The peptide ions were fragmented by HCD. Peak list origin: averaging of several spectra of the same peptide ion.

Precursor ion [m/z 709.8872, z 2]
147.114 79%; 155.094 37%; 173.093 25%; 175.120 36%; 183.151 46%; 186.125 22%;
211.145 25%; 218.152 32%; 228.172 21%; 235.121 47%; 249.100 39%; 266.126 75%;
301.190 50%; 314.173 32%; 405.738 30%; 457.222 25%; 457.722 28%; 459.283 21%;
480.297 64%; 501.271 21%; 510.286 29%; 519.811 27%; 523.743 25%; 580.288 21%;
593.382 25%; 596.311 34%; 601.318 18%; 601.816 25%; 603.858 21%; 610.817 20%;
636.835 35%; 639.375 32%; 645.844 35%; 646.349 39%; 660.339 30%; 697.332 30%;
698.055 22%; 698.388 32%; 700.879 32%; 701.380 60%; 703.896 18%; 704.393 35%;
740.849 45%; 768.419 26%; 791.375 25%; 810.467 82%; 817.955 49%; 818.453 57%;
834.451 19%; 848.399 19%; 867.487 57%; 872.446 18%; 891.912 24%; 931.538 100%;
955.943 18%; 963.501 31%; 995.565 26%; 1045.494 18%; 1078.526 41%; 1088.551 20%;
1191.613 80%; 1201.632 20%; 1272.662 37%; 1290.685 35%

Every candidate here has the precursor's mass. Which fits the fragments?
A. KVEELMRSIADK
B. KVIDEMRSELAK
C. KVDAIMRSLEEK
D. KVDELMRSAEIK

Select B (KVIDEMRSELAK).

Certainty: 99%
Identified fragments:
| m/z | ion |
|---|---|
| 147.114 | y_1 |
| 211.145 | b_2-NH3 |
| 218.152 | y_2 |
| 228.172 | b_2 |
| 314.173 | int. ELA |
| 596.311 | y_10^2+ |
| 601.318 | b_10^2+ |
| 601.816 | b_10^2+ isotope |
| 636.835 | b_11^2+ |
| 645.844 | y_11^2+ |
| 646.349 | y_11^2+ isotope |
| 700.879 | prec-H2O^2+ |
| 701.380 | prec-NH3^2+ |
| 834.451 | y_7 |
| 963.501 | y_8 |
| 1078.526 | y_9 |
| 1088.551 | b_9 |
| 1191.613 | y_10 |
| 1201.632 | b_10 |
| 1272.662 | b_11 |
| 1290.685 | y_11 |